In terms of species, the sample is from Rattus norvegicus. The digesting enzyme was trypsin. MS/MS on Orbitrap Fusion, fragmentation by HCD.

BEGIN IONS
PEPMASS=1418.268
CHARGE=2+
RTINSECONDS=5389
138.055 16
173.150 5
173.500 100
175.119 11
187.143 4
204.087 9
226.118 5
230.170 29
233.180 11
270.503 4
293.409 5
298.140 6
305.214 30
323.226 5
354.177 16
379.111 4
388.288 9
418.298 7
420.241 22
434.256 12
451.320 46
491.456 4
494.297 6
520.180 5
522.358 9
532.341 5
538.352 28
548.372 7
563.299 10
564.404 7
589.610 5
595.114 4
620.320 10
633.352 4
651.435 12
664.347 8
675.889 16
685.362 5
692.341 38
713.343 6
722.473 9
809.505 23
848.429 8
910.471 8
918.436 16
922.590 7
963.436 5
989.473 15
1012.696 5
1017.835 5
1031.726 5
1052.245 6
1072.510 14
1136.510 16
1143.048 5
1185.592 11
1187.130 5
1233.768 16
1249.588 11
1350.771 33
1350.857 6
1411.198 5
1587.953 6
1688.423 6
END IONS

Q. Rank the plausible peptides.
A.
  (+304.21)-EEEPEAM(+15.99)LPGAQPTLISAISK(+304.21) - 0.99

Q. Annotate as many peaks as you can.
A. 226.118: internal-PGA; 298.140: internal-PEA; 305.214: whole tag; 354.177: internal-PGAQ; 434.256: b(1); 451.320: y(1); 538.352: y(2); 563.299: b(2); 651.435: y(3); 664.347: a(3); 692.341: b(3); 722.473: y(4); 809.505: y(5); 918.436: b(5); 922.590: y(6); 989.473: b(6); 1072.510: b(7)-CH4SO; 1136.510: b(7); 1185.592: b(8)-CH4SO; 1233.768: y(9); 1249.588: b(8)

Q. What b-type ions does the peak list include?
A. b1, b2, b3, b5, b6, b7 and b8.

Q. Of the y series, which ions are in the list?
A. y1, y2, y3, y4, y5, y6 and y9.

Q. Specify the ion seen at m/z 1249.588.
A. The peak at m/z 1249.588 is b(8): the first 8 residues (EEEPEAML), charge 1+.

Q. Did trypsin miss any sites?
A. None present.